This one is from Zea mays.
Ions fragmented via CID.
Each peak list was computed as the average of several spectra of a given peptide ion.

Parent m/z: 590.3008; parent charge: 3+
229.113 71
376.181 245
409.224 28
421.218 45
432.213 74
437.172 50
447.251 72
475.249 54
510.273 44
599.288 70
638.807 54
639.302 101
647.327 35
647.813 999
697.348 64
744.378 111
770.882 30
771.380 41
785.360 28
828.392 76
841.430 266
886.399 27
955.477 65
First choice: IDFVPGGQNPPHTHPR [0.99]
Modified residues: none
Molecular formula: C79H117N25O22
Cleavages seen: 11 of 15
Order not shown by the fragments: G6-Q8, H14-R16
Fragment matches:
229.113 71 b2
376.181 245 b3
409.224 28 y3
421.218 45 y7++
432.213 74 unassigned
437.172 50 unassigned
447.251 72 a4
475.249 54 b4
510.273 44 y4
599.288 70 y11++
638.807 54 y12-H2O++
639.302 101 y12-NH3++
647.327 35 y5
647.813 999 y12++
697.348 64 y13++
744.378 111 y6
770.882 30 y14++
771.380 41 y14++ isotope
785.360 28 unassigned
828.392 76 y15++
841.430 266 y7
886.399 27 unassigned
955.477 65 y8